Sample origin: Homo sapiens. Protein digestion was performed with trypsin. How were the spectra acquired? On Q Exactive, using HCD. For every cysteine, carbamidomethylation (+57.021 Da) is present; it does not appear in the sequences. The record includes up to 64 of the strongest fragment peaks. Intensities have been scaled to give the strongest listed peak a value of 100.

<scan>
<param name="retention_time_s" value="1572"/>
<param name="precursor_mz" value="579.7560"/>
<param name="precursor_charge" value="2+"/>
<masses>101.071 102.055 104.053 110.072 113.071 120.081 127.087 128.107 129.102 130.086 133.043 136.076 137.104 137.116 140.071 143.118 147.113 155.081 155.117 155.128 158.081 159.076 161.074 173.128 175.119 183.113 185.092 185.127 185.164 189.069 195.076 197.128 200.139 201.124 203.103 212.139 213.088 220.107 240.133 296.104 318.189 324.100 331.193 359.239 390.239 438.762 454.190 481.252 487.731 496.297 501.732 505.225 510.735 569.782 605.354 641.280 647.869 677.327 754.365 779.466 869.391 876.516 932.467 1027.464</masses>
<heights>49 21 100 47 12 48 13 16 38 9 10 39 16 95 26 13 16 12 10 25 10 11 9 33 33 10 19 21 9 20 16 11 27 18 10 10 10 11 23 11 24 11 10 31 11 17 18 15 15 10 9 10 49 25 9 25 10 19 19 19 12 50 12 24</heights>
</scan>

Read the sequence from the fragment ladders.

Precursor at m/z 579.7560 and 2+, hence neutral mass 1157.497 Da.

The y ladder begins at 19.018 (water plus a proton) and is read from the C-terminus:
y1 155.128: +136.110 = K(+8.01)
y2 318.189: +163.061 = Y
y3 481.252: +163.063 = Y
y4 641.280: +160.028 = C(+57.02)
y5 754.365: +113.085 = L/I
y6 869.391: +115.026 = D
y8 1027.464: +158.073 = a mass that would fit A + S, or G + T
End of the y ladder to MH+: 131.04 = M

Sequence with mass gaps: M{158.073}DLCYYK[Label:13C(6)15N(2)]. L is written for L/I.

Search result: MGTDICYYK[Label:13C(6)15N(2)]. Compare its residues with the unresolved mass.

158.073 = GT (calculated 158.069)
The peptide's calculated mass is 1157.498 Da.

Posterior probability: 99%
What each peak is: 104.05: immonium M, 133.04: immonium C(cam), 136.08: immonium Y, 137.12: y1-H2O, 155.13: y1, 161.07: a2, 189.07: b2, 318.19: y2, 481.25: y3, 505.23: y8-H2O^2, 641.28: y4, 754.37: y5, 869.39: y6, 1027.46: y8